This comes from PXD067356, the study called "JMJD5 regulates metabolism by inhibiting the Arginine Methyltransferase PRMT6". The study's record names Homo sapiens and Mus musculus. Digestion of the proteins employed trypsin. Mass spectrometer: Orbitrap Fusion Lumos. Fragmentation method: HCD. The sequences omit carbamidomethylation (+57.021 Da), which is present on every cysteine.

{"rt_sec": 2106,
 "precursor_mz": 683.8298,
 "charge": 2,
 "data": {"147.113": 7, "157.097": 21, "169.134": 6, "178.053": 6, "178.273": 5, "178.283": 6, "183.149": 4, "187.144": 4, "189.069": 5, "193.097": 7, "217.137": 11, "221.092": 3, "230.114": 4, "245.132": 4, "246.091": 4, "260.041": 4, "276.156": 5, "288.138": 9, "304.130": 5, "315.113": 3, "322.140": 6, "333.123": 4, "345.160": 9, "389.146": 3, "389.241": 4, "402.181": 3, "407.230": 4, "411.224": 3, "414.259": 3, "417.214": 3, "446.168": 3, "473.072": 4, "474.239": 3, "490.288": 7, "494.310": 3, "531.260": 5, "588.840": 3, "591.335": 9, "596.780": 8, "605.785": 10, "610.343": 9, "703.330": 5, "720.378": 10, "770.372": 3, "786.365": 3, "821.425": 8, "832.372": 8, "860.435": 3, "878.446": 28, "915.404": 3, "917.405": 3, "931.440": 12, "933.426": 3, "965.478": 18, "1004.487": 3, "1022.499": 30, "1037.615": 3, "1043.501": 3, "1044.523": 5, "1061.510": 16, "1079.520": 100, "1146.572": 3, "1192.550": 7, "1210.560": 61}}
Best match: [Carbamyl]-IMGGSGTETTLEK
Estimated confidence: 0.70
Not ruled out: another sequence or form - 0.30
Peak annotations: y1 147.113 | b1 157.097 | int MG 189.069 | int MGG 246.091 | y2 276.156 | b2 288.138 | int MGGS 333.123 | b3 345.160 | y3 389.241 | b4 402.181 | y9-18^2+ 474.239 | y4 490.288 | y11-18^2+ 531.260 | y5 591.335 | y12-18^2+ 596.780 | y12^2+ 605.785 | y6 720.378 | y7 821.425 | y8-18 860.435 | y8 878.446 | y9 965.478 | y10-18 1004.487 | y10 1022.499 | y11-18 1061.510 | y11 1079.520 | y12-18 1192.550 | y12 1210.560